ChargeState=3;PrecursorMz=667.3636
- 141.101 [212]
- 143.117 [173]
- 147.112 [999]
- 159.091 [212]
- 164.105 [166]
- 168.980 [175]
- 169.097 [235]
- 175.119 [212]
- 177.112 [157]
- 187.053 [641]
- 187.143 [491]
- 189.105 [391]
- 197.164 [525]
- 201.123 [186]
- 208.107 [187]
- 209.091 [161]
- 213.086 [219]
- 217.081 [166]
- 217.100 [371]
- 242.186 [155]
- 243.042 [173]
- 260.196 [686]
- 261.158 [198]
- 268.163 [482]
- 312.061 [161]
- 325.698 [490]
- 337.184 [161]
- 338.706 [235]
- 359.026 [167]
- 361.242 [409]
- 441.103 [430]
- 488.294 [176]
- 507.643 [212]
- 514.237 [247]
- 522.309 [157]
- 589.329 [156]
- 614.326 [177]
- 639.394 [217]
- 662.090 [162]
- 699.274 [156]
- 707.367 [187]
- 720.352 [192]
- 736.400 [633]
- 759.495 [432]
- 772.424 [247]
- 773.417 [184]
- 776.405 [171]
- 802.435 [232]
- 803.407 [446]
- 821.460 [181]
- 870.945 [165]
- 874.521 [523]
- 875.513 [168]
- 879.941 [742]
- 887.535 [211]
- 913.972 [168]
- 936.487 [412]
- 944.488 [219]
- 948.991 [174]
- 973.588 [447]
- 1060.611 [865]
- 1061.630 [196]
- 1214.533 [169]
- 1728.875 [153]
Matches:
* KICIESEHSVDTLLATLK, high
Error: +1.5 ppm
Matched intensity: 31%
Backbone bonds with an ion: 9 of 17
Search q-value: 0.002
Measured neutral mass: 1999.069 Da
Stretches of unproven order: C3-H8, T12-A15
Peak assignments:
- 141.101 [212] <?>
- 143.117 [173] <?>
- 147.112 [999] <y1>
- 159.091 [212] <?>
- 164.105 [166] <?>
- 168.980 [175] <?>
- 169.097 [235] <?>
- 175.119 [212] <?>
- 177.112 [157] <?>
- 187.053 [641] <?>
- 187.143 [491] <?>
- 189.105 [391] <?>
- 197.164 [525] <?>
- 201.123 [186] <?>
- 208.107 [187] <?>
- 209.091 [161] <?>
- 213.086 [219] <?>
- 217.081 [166] <?>
- 217.100 [371] <?>
- 242.186 [155] <b2>
- 243.042 [173] <?>
- 260.196 [686] <y2>
- 261.158 [198] <?>
- 268.163 [482] <?>
- 312.061 [161] <?>
- 325.698 [490] <?>
- 337.184 [161] <?>
- 338.706 [235] <?>
- 359.026 [167] <?>
- 361.242 [409] <y3>
- 441.103 [430] <?>
- 488.294 [176] <?>
- 507.643 [212] <?>
- 514.237 [247] <?>
- 522.309 [157] <?>
- 589.329 [156] <?>
- 614.326 [177] <?>
- 639.394 [217] <?>
- 662.090 [162] <?>
- 699.274 [156] <?>
- 707.367 [187] <?>
- 720.352 [192] <?>
- 736.400 [633] <?>
- 759.495 [432] <y7>
- 772.424 [247] <?>
- 773.417 [184] <?>
- 776.405 [171] <?>
- 802.435 [232] <?>
- 803.407 [446] <?>
- 821.460 [181] <?>
- 870.945 [165] <b16^2+>
- 874.521 [523] <y8>
- 875.513 [168] <?>
- 879.941 [742] <y16^2+>
- 887.535 [211] <?>
- 913.972 [168] <?>
- 936.487 [412] <y17^2+>
- 944.488 [219] <?>
- 948.991 [174] <?>
- 973.588 [447] <y9>
- 1060.611 [865] <y10>
- 1061.630 [196] <?>
- 1214.533 [169] <?>
- 1728.875 [153] <?>

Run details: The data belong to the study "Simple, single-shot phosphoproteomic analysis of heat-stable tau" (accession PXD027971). Species listed for the study: Macaca mulatta and Rattus norvegicus. Experimental condition: material: dorsolateral prefrontal cortex; time: 25.3 years of age; age group: aged; extract: heat-stable fraction, total lysate (unenriched). Digested with trypsin. Recorded on Q Exactive.